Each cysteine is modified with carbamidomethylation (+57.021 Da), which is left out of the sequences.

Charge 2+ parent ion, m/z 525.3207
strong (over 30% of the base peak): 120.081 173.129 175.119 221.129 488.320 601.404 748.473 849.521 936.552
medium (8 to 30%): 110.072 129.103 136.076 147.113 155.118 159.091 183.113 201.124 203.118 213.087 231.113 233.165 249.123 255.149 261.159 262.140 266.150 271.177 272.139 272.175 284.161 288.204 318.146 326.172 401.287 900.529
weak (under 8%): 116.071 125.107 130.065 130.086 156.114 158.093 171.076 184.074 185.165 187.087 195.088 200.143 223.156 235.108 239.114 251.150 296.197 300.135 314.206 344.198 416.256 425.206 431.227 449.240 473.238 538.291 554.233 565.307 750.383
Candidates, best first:
  LSTFLSILR (prob. 0.99)
Modified residues: none
Molecular formula: C49H84N12O13
Calculated monoisotopic mass: 1048.6281 Da
Protein: Oxysterol binding protein (NCU10715, V5ILF2)
Location: 34-42
Taxon: Neurospora crassa
Order not fixed by the main ion series: none
Peaks accounted for: 120.081 [imm. F], 158.093 [y_1-NH3], 173.129 [a_2], 175.119 [y_1], 183.113 [b_2-H2O], 201.124 [b_2], 221.129 [internal-TF-CO], 231.113 [internal-TF-H2O], 233.165 [internal-FL-CO], 249.123 [internal-TF], 261.159 [internal-FL], 271.177 [y_2-NH3], 284.161 [b_3-H2O], 288.204 [y_2], 296.197 [internal-LSI-H2O], 314.206 [internal-LSI], 401.287 [y_3], 416.256 [y_7-H2O^2+], 431.227 [b_4-H2O], 449.240 [b_4], 488.320 [y_4], 601.404 [y_5], 748.473 [y_6], 849.521 [y_7], 936.552 [y_8]

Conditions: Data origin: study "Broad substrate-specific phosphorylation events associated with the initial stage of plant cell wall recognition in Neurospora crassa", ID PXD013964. Source species: Neurospora crassa. Conditions of this sample: strain: FGSC 2489; genotype: wild type; medium: Vogel's salts, pre-grown on 2% sucrose; treatment: D-galacturonic acid + L-rhamnose; dose: 1 mM each; time: 2 minute. Cleavage enzyme: trypsin. MS used: Q Exactive.